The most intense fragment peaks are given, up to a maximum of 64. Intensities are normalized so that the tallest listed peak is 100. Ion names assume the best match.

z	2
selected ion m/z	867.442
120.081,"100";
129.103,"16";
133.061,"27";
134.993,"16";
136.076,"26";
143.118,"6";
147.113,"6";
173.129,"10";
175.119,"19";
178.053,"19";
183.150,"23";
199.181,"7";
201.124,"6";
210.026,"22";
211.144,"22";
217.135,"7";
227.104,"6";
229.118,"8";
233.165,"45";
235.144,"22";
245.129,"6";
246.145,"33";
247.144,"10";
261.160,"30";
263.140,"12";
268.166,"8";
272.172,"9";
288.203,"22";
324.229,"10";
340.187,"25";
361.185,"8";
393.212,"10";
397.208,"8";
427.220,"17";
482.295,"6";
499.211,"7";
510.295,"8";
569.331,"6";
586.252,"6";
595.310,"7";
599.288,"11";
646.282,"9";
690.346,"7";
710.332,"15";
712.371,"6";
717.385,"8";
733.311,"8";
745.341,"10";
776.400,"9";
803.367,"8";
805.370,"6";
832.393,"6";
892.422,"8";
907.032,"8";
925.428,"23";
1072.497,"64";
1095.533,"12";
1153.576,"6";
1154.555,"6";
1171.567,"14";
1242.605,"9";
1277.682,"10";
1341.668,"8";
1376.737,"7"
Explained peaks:
| m/z | ion |
|---|---|
| 133.061 | y1 +N |
| 246.145 | y2 +I |
| 393.212 | y3 +F |
| 268.166 | b3 +GIP |
| 510.295 | b5 +LE |
| 1095.533 | b11 |
| 1242.605 | b12 +F |
| 1341.668 | b13 +V |
| 229.118 | y2-NH3 |
| 143.118 | a2 |
| 482.295 | a5 |
| 324.229 | internal IPL |
| 340.187 | internal PLE |
| 361.185 | internal NFV |
| 427.220 | internal PLES |
| 499.211 | internal PADTN |
| 595.310 | internal PLESPA |
| 646.282 | internal PADTNF |
| 120.081 | immonium F |
Putative IDs:
  GIPLESPADTNFVFIN, 0.90
Modifications: none
Molecular formula: C80H120N18O25
Share of listed intensity explained: 34%
Cleavages seen: 7 of 15
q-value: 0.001
Taxon: Saccharomyces cerevisiae
Measured neutral mass: 1732.869 Da
Specificity: one end was not made by the enzyme

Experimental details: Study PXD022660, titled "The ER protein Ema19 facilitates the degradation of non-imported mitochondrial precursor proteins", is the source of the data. The study's record names Chlamydomonas reinhardtii and Saccharomyces cerevisiae. Sample details: material: cell lysate; medium: full medium with 2% glucose; extract: GFP-Trap co-immunoprecipitation, on-bead tryptic digest. The sample was digested using trypsin. Analysis was carried out on Q Exactive HF. Where isotope peaks gave a fragment's charge, it was converted to its singly charged m/z.